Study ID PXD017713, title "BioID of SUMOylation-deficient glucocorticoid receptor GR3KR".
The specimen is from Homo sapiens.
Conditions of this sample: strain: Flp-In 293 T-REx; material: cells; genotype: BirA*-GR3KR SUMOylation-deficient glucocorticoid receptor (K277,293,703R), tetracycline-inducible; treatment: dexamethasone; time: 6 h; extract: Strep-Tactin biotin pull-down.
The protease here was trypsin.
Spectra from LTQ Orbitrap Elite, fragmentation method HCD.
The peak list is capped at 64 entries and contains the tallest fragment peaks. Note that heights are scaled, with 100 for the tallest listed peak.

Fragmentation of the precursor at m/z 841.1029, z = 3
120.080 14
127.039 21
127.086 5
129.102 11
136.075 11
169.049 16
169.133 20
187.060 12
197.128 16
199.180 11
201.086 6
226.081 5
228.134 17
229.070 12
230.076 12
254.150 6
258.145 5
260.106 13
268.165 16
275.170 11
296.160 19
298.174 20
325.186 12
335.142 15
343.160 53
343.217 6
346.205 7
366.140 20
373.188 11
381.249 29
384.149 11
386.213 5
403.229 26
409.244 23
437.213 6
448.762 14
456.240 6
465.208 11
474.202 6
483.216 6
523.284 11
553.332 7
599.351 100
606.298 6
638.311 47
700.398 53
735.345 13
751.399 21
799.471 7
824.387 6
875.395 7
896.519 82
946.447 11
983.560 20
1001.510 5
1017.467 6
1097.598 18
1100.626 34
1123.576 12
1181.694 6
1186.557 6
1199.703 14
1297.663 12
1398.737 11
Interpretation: (pyro)-QAIINDLMQLTAENSPVTPVGAQK
Certainty: almost certain
PTMs: cyclisation to pyroglutamate on the N-terminus; Chemical formula: C109H181N29O37S; Calculated monoisotopic mass: 2520.2894 Da; Share of listed intensity explained: 70%; Cleavages seen: 16 of 23; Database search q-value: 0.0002; Source protein: Nuclear receptor coactivator 2 (NCOA2, Q15596); Residues: 837-860; Species: Homo sapiens; Measured neutral mass: 2520.287 Da
What each peak is: 129.102 (y1-H2O+); 169.133 (PV-CO internal); 197.128 (PV internal); 201.086 (AE internal); 228.134 (IN internal); 230.076 (ND internal); 254.150 (PVG internal); 258.145 (y2-NH3+); 260.106 (MQ internal); 268.165 (a3+); 275.170 (y2+); 296.160 (b3+); 298.174 (PVT internal); 325.186 (PVGA internal); 343.160 (IND internal); 346.205 (y3+); 373.188 (LMQ internal); 381.249 (a4+); 403.229 (y4+); 409.244 (b4+); 448.762 (y9++); 474.202 (NDLM internal); 523.284 (b5+); 599.351 (y6+); 638.311 (b6+); 700.398 (y7+); 751.399 (b7+); 799.471 (y8+); 896.519 (y9+); 983.560 (y10+); 1097.598 (y11+); 1123.576 (b10+); 1297.663 (y13+); 1398.737 (y14+)